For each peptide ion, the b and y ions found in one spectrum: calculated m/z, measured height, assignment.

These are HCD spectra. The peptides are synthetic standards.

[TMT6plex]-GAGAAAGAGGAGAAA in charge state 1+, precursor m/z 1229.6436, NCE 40
287.192 (260) (b1)
358.229 (240) (b2)
415.250 (589) (b3)
486.287 (999) (b4)
557.324 (709) (b5)
628.362 (380) (b6)
685.383 (400) (b7)
756.420 (160) (b8)
813.442 (80) (b9)
870.463 (150) (b10)
941.500 (60) (b11)
998.522 (70) (b12)

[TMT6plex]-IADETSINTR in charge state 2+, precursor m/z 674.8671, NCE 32
175.119 (410) (y1)
276.167 (110) (y2)
343.254 (659) (b1)
390.210 (70) (y3)
414.291 (250) (b2)
503.294 (60) (y4)
529.318 (999) (b3)
590.326 (90) (y5)
658.361 (310) (b4)
691.373 (350) (y6)
759.409 (180) (b5)
820.416 (959) (y7)
846.441 (430) (b6)
935.443 (260) (y8)
959.525 (230) (b7)
1006.480 (849) (y9)
1073.568 (180) (b8)
1174.615 (160) (b9)

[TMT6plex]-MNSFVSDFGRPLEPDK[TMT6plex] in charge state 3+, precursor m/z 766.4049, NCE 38
294.681 (50) (y3++)
361.211 (300) (b1)
376.276 (719) (y1)
464.271 (20) (y6++)
475.254 (170) (b2)
491.303 (60) (y2)
562.286 (210) (b3)
570.832 (30) (y8++)
588.355 (829) (y3)
644.367 (999) (y9++)
685.840 (300) (b10++)
701.880 (40) (y10++)
709.354 (350) (b4)
717.398 (130) (y4)
745.396 (60) (y11++)
790.908 (30) (b12++)
794.930 (60) (y12++)
808.422 (210) (b5)
830.482 (70) (y5)
855.430 (130) (b13++)
868.464 (40) (y13++)
895.455 (80) (b6)
911.980 (60) (y14++)
927.535 (390) (y6)
961.469 (170) (b15++)
969.002 (100) (y15++)
1010.481 (539) (b7)
1157.550 (40) (b8)
1214.571 (70) (b9)
1489.785 (30) (y11)

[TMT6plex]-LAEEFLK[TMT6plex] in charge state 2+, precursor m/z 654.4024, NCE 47
343.254 (999) (b1)
376.276 (789) (y1)
414.291 (529) (b2)
489.360 (310) (y2)
543.334 (629) (b3)
636.428 (210) (y3)
672.377 (689) (b4)
765.471 (90) (y4)
819.445 (210) (b5)
894.513 (50) (y5)
932.529 (40) (b6)
965.551 (70) (y6)

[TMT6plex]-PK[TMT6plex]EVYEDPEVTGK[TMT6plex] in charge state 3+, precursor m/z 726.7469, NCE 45
327.223 (10) (b1)
342.744 (90) (b2++)
376.276 (300) (y1)
407.265 (999) (b3++)
433.297 (669) (y2)
456.800 (350) (b4++)
534.345 (899) (y3)
538.331 (180) (b5++)
602.853 (160) (b6++)
633.413 (400) (y4)
660.366 (549) (b7++)
684.481 (100) (b2)
708.892 (40) (b8++)
762.456 (160) (y5)
773.414 (30) (b9++)
813.523 (300) (b3)
859.509 (509) (y6)
912.592 (120) (b4)
974.536 (30) (y7)
1075.655 (70) (b5)
1103.578 (10) (y8)
1204.698 (50) (b6)
1266.641 (20) (y9)
1319.725 (140) (b7)
1545.820 (10) (b9)

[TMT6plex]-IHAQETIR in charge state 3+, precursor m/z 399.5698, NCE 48
175.119 (636) (y1)
240.660 (151) (b2++)
288.203 (91) (y2)
340.208 (15) (b4++)
343.254 (999) (b1)
389.251 (136) (y3)
480.313 (272) (b2)
518.293 (76) (y4)
551.350 (61) (b3)
646.352 (45) (y5)
717.389 (45) (y6)

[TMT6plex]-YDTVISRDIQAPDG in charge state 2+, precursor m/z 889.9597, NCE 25
288.119 (150) (y3)
359.156 (70) (y4)
393.234 (50) (b1)
508.260 (200) (b2)
590.314 (160) (b8++)
600.299 (30) (y6)
609.308 (30) (b3)
646.856 (20) (b9++)
708.377 (60) (b4)
710.885 (160) (b10++)
746.404 (400) (b11++)
794.930 (40) (b12++)
821.461 (40) (b5)
852.444 (999) (b13++)
958.459 (30) (y9)
1071.543 (30) (y10)
1170.611 (30) (y11)
1179.621 (30) (b8)
1271.659 (140) (y12)
1386.686 (40) (y13)
1420.763 (30) (b10)
1491.800 (50) (b11)

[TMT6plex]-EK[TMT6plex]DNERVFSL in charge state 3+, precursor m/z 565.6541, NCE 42
132.102 (234) (y1)
219.134 (350) (y2)
358.739 (130) (b2++)
359.213 (195) (b1)
366.202 (26) (y3)
416.252 (999) (b3++)
465.271 (26) (y4)
473.274 (506) (b4++)
537.795 (597) (b5++)
615.846 (52) (b6++)
621.372 (182) (y5)
665.380 (13) (b7++)
668.875 (143) (y9++)
738.914 (13) (b8++)
750.414 (52) (y6)
831.498 (13) (b3)
864.457 (311) (y7)
979.484 (52) (y8)
1074.583 (13) (b5)

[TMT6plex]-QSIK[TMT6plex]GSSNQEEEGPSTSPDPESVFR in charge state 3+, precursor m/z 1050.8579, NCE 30
734.383 (999) (y6)
759.420 (166) (b10++)
823.941 (250) (b11++)
888.462 (250) (b12++)
916.973 (166) (b13++)
946.463 (166) (y8)
1033.495 (166) (y9)
1209.095 (250) (b19++)
1375.649 (166) (y13)